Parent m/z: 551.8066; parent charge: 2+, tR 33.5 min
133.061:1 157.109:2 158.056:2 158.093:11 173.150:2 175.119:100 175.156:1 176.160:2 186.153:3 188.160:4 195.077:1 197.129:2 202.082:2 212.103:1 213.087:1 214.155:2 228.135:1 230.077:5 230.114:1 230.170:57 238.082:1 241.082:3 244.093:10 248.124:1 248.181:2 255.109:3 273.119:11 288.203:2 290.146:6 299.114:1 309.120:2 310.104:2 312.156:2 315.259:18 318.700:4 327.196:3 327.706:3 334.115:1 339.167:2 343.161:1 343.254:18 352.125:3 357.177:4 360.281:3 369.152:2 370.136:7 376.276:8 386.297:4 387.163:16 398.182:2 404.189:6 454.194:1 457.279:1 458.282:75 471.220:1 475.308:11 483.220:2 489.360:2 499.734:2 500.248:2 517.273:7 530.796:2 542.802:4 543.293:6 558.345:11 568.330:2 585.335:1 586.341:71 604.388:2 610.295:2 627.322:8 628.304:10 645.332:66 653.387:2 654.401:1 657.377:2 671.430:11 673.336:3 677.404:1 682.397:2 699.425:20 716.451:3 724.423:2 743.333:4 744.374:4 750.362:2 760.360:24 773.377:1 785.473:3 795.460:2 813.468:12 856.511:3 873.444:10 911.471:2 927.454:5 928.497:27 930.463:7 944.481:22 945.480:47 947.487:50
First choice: [TMT6plex]-IDQINDR - 0.99
Modifications: a TMT 6/10/11-plex tag on the N-terminus; Precursor error: +0.5 ppm; Intensity explained: 70%; Bond coverage: 6 of 6; Protein: Beta galactosidase, isoform A (Gal, Q9VMJ5); Location: 456-462; Organism: Drosophila melanogaster; Order not shown by the fragments: none
Fragment ions:
- y1-H2O, 157.109
- y1-NH3, 158.093
- y1, 175.119
- internal ND-CO, 202.082
- internal IN, 228.135
- internal ND, 230.077
- cleaved tag, 230.170
- internal DQ, 244.093
- y2-NH3, 273.119
- y2, 290.146
- a1, 315.259
- internal IND, 343.161
- b1, 343.254
- internal DQI, 357.177
- y3-NH3, 387.163
- y3, 404.189
- b2, 458.282
- internal DQIN, 471.220
- y4-NH3, 500.248
- y4, 517.273
- precursor-H2O++, 542.802
- precursor-NH3++, 543.293
- a3, 558.345
- b3-H2O, 568.330
- b3, 586.341
- y5-H2O, 627.322
- y5-NH3, 628.304
- y5, 645.332
- a4, 671.430
- b4-NH3, 682.397
- b4, 699.425
- y6-NH3, 743.333
- y6, 760.360
- a5, 785.473
- b5-H2O, 795.460
- b5, 813.468
- b6-NH3, 911.471
- b6, 928.497

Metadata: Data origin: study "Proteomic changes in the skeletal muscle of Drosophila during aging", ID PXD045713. Organism: Drosophila melanogaster. Recorded for this sample: run type: fraction series; strain: w1118; material: thorax (skeletal muscle), male; mixed conditions: age 1 week and 8 weeks; fraction: 8. Digest: trypsin. Fragmentation was carried out by HCD, with Orbitrap Fusion as the instrument.